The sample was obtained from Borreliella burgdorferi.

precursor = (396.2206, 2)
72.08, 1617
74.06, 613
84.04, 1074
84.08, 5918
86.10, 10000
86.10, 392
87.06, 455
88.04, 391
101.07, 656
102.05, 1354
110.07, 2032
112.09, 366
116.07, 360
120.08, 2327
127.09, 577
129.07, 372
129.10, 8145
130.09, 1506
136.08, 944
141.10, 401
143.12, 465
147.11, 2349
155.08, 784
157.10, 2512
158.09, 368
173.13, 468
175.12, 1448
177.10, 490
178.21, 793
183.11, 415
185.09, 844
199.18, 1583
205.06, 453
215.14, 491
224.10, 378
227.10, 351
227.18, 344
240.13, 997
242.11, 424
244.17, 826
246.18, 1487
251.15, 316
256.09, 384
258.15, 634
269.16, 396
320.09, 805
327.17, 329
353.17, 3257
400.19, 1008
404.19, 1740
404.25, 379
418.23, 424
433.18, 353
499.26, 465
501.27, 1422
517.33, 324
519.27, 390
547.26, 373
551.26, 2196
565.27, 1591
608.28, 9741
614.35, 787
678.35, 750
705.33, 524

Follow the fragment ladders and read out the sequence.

Since the precursor at m/z 396.2206 has charge 2+, its neutral mass is 790.427 Da.

In the y series, reading runs from the C-terminus and begins at water plus a proton (19.018):
y1 147.11: +128.09 = K
y2 246.18: +99.07 = V
y4 418.23: +172.05 = possibly D + G (order not shown)
y5 565.27: +147.04 = M(+15.99)
y6 678.35: +113.08 = L/I
Final y -> MH+: 113.08 = L/I

Partial sequence: LLM(+15.99)<172.05>VK. Each L may be isoleucine.

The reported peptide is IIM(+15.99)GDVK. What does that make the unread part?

172.05 Da is GD, whose residues add up to 172.048.
Calculated mass 790.426 Da; observed 790.427 Da.

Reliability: 99%
Labelled peaks: 147.11 = y1; 246.18 = y2; 418.23 = y4; 565.27 = y5; 678.35 = y6; 227.18 = b2; 129.10 = y1-H2O; 130.09 = y1-NH3; 501.27 = y5-CH4SO; 614.35 = y6-CH4SO; 199.18 = a2; 320.09 = int(M(+15.99)GD); 433.18 = int(IM(+15.99)GD); 72.08 = V immonium; 84.08 = K-NH3 immonium; 86.10 = L/I immonium; 88.04 = D immonium